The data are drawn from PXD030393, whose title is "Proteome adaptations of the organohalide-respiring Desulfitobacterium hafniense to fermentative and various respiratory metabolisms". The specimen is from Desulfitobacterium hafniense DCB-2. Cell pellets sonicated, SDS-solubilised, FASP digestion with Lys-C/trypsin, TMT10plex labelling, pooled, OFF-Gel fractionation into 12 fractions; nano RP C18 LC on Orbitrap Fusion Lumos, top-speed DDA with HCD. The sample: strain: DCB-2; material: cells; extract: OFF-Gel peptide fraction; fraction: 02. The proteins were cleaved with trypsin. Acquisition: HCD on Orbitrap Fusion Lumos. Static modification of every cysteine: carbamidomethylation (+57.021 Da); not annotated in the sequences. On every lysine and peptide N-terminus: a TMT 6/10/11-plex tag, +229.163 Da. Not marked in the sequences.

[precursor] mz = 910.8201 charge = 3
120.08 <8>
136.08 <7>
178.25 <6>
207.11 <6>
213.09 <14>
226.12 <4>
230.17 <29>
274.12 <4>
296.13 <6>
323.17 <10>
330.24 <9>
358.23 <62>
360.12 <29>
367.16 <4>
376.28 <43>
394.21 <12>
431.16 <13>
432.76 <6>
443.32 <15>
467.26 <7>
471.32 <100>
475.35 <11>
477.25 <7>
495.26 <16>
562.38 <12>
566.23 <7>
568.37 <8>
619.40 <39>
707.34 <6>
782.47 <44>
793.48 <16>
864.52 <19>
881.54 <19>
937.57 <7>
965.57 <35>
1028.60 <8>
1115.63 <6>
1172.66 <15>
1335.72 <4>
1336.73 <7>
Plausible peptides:
  QIPPQATPDM[Oxidation]AYGSFVYGSVK	very high, 99%
PTMs: oxidation on M10; Calculated mass: 2729.4140 Da; Precursor mass error: +8.9 ppm; Intensity explained: 91%; Cleavages seen: 16 of 20; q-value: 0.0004; Species: Desulfitobacterium hafniense; Observed mass: 2729.438 Da; Order not shown by the fragments: P4-Q5, P8-A11
Matched peaks: 120.08 (F immonium) | 136.08 (Y immonium) | 213.09 (PD internal) | 226.12 (PQ internal) | 230.17 (intact tag) | 323.17 (PPQ internal) | 330.24 (a1) | 358.23 (b1) | 360.12 (PDM[Oxidation] internal) | 376.28 (y1) | 394.21 (PPQA internal) | 431.16 (PDM[Oxidation]A internal) | 443.32 (a2) | 471.32 (b2) | 475.35 (y2) | 495.26 (PPQAT internal) | 562.38 (y3) | 568.37 (b3) | 619.40 (y4) | 782.47 (y5) | 793.48 (b5) | 864.52 (b6) | 881.54 (y6) | 937.57 (a7) | 965.57 (b7) | 1028.60 (y7) | 1115.63 (y8) | 1172.66 (y9) | 1335.72 (y10) | 1336.73 (y10 iso1)